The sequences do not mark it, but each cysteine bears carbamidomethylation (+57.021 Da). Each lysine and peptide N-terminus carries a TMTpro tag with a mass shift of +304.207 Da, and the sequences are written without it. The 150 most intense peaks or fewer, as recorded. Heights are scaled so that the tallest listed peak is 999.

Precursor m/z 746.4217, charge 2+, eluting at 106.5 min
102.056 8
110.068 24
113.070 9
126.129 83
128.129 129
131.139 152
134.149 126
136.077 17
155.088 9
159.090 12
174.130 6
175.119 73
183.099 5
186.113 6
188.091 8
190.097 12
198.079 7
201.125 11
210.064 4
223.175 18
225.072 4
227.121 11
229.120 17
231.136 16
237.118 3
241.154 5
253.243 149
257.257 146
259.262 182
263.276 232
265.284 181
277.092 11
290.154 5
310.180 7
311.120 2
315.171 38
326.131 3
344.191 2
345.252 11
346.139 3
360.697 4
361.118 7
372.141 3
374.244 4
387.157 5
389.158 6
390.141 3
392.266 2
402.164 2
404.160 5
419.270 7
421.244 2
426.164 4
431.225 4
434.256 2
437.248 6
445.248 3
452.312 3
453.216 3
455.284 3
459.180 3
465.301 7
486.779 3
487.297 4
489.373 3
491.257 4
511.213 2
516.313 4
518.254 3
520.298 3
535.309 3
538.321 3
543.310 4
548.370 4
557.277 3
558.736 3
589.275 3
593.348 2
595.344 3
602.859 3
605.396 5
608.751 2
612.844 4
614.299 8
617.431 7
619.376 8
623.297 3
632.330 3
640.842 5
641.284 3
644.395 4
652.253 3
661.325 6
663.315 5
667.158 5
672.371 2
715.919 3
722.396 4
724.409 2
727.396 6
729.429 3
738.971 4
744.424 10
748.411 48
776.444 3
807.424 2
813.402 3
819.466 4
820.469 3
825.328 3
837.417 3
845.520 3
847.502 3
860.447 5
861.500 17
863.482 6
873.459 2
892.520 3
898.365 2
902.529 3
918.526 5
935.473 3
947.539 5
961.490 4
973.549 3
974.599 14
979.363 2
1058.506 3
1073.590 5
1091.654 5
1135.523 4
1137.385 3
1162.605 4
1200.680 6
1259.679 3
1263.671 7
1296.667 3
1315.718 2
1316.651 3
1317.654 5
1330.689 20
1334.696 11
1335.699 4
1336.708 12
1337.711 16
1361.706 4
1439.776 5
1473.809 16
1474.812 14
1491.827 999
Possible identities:
* NTVELLVEDR | 0.90
Mods: only the fixed ones | Molecular formula: C58[13C]7H111N15[15N]2O22 | Precursor mass error: +1.6 ppm | Share of listed intensity explained: 51% | Bonds covered: 7 of 9 | Residues the ladder does not order: V7-D9
Matched peaks: 175.119 [y1], 518.254 [y4], 744.424 [y6], 873.459 [y7], 486.779 [y8^2], 1073.590 [y9], 520.298 [b2], 619.376 [b3], 748.411 [b4], 861.500 [b5], 974.599 [b6], 402.164 [y3-NH3], 727.396 [y6-NH3], 1491.827 [precursor], 102.056 [imm(E)], 126.129 [tag reporter], 128.129 [tag reporter], 131.139 [tag reporter], 134.149 [tag reporter]

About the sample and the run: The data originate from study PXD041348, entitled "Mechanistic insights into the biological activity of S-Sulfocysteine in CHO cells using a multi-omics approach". This sample is of Cricetulus griseus origin. Sample details: run type: fraction series; strain: CHO-K1 GS; material: cells; extract: tryptic peptides, high pH reversed-phase fraction; fraction: fraction 1. The peptides come from proteins digested with trypsin. Recorded on timsTOF Pro.